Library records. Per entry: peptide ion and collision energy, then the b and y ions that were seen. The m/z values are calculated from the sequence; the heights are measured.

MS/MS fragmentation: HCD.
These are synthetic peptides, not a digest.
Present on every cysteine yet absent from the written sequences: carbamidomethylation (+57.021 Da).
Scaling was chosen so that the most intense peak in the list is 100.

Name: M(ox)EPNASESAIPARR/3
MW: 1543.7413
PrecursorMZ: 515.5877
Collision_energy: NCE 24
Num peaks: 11
175.119 1 y1
250.159 1 y4(2+)
277.085 14 b2
385.735 1 y7(2+)
450.257 1 y8(2+)
493.773 2 y9(2+)
499.310 1 y4
529.291 3 y10(2+)
586.313 3 y11(2+)
634.839 100 y12(2+)
699.360 3 y13(2+)

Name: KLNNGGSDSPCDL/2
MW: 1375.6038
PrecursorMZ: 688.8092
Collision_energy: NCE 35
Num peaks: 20
132.102 27 y1
242.186 8 b2
247.129 63 y2
356.229 15 b3
393.691 2 b8(2+)
407.159 38 y3
437.207 13 b9(2+)
470.272 9 b4
485.733 7 b10(2+)
504.212 99 y4
527.294 4 b5
565.748 2 b11(2+)
584.315 10 b6
591.244 9 y5
671.347 14 b7
786.374 46 b8
873.406 100 b9
970.459 3 b10
1130.490 9 b11
1245.516 8 b12

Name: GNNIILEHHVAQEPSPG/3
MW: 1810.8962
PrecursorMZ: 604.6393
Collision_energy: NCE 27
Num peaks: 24
172.072 3 b2
173.092 100 y2
260.124 2 y3
286.115 9 b3
357.177 1 y4
399.199 8 b4
512.283 3 b5
514.767 1 b9(2+)
564.301 1 b10(2+)
599.820 3 b11(2+)
625.367 1 b6
663.849 10 b12(2+)
707.360 1 y13(2+)
728.371 37 b13(2+)
754.409 1 b7
776.897 7 b14(2+)
820.413 25 b15(2+)
820.923 20 y15(2+)
891.468 1 b8
1028.527 1 b9
1127.596 4 b10
1198.633 3 b11
1326.691 1 b12
1455.734 1 b13

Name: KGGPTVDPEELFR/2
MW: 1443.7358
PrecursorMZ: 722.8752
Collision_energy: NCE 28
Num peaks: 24
175.119 11 y1
186.124 5 b2
243.145 4 b3
322.187 3 y2
435.271 7 y3
441.246 2 b5
540.314 14 b6
564.314 6 y4
601.806 6 y10(2+)
630.317 8 y11(2+)
655.341 68 b7
658.828 2 y12(2+)
693.357 3 y5
790.409 100 y6
881.436 4 b9
905.436 27 y7
1004.505 6 y8
1010.479 5 b10
1105.552 4 y9
1123.563 2 b11
1202.605 6 y10
1259.627 5 y11
1270.631 3 b12
1316.648 12 y12

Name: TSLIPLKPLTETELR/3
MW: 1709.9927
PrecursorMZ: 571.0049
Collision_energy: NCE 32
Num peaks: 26
175.119 5 y1
189.087 24 b2
209.126 1 y3(2+)
259.650 1 y4(2+)
288.203 17 y2
302.171 42 b3
374.695 1 y6(2+)
415.255 6 b4
417.246 2 y3
479.764 10 y8(2+)
512.308 1 b5
518.293 8 y4
543.811 39 y9(2+)
600.353 3 y10(2+)
647.336 5 y5
648.880 67 y11(2+)
705.422 11 y12(2+)
748.384 9 y6
761.964 2 y13(2+)
805.480 1 y14(2+)
861.468 4 y7
958.520 100 y8
963.624 1 b9
1086.615 7 y9
1199.699 2 y10
1296.752 3 y11

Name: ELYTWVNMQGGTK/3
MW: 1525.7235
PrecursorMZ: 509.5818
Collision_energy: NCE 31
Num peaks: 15
147.113 39 y1
243.134 100 b2
362.203 42 y4
368.176 3 y7(2+)
406.197 16 b3
507.245 27 b4
510.750 3 y9(2+)
621.302 19 y6
642.806 11 y11(2+)
693.324 19 b5
735.345 38 y7
792.393 6 b6
834.414 15 y8
906.436 6 b7
1020.493 3 y9

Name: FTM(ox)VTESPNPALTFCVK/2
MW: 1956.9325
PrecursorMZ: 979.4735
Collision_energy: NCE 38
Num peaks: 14
147.113 37 y1
246.181 7 y2
249.123 14 b2
396.159 50 b3
406.212 56 y3
495.227 6 b4
553.280 54 y4
596.275 8 b5
654.328 83 y5
767.412 35 y6
935.502 100 y8
1146.598 40 y10
1233.630 26 y11
1463.720 8 y13

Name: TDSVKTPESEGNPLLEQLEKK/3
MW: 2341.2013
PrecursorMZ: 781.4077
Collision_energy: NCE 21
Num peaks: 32
147.113 21 y1
217.082 21 b2
275.208 39 y2
304.114 16 b3
403.182 22 b4
517.334 5 y4
531.277 19 b5
537.751 5 b10(2+)
549.332 100 y9(2+)
566.262 13 b11(2+)
606.353 9 y10(2+)
623.283 26 b12(2+)
632.325 52 b6
634.864 23 y11(2+)
645.393 11 y5
671.810 24 b13(2+)
728.352 14 b14(2+)
729.378 15 b7
742.901 17 y13(2+)
774.436 33 y6
855.949 95 y15(2+)
858.420 14 b8
887.520 27 y7
906.473 72 y16(2+)
945.452 7 b9
970.520 48 y17(2+)
1000.604 13 y8
1034.508 13 b19(2+)
1074.495 9 b10
1097.656 43 y9
1131.516 9 b11
1245.559 33 b12

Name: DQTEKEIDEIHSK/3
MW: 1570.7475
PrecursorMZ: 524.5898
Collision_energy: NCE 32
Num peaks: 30
147.113 11 y1
186.106 4 y3(2+)
234.145 44 y2
242.648 9 y4(2+)
244.093 73 b2
301.643 1 b5(2+)
307.169 6 y5(2+)
345.140 8 b3
364.682 19 y6(2+)
366.164 4 b6(2+)
371.204 54 y3
421.224 9 y7(2+)
484.288 35 y4
485.746 5 y8(2+)
544.741 1 b9(2+)
549.793 51 y9(2+)
602.278 4 b5
613.330 40 y5
614.314 25 y10(2+)
664.838 100 y11(2+)
669.812 2 b11(2+)
728.357 79 y6
731.321 31 b6
841.441 24 y7
844.405 3 b7
959.432 5 b8
970.484 21 y8
1088.474 2 b9
1098.579 7 y9
1201.558 1 b10

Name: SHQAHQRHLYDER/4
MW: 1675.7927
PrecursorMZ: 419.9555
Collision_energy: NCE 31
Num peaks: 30
175.119 21 y1
225.098 43 b2
278.136 1 y6(3+)
281.130 5 b5(2+)
304.162 100 y2
328.162 6 b8(3+)
348.172 6 y5(2+)
353.157 7 b3
365.857 3 b9(3+)
416.701 4 y6(2+)
418.543 11 y9(3+)
419.188 32 y3
420.211 57 b10(3+)
423.210 9 b7(2+)
424.194 6 b4
442.222 9 y10(3+)
458.553 9 b11(3+)
484.908 10 y11(3+)
491.739 25 b8(2+)
494.752 7 y7(2+)
530.594 14 y12(3+)
548.281 5 b9(2+)
558.781 22 y8(2+)
582.252 38 y4
627.310 12 y9(2+)
662.829 6 y10(2+)
695.336 13 y5
726.858 4 y11(2+)
832.395 5 y6
845.413 4 b7

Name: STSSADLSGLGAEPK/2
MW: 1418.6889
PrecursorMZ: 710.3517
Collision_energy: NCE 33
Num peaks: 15
147.113 24 y1
189.087 41 b2
244.166 100 y2
373.208 8 y3
444.245 9 y4
501.267 37 y5
549.215 5 b6
614.351 10 y6
671.372 48 y7
758.404 87 y8
871.488 38 y9
986.515 53 y10
1057.552 27 y11
1144.584 24 y12
1231.616 27 y13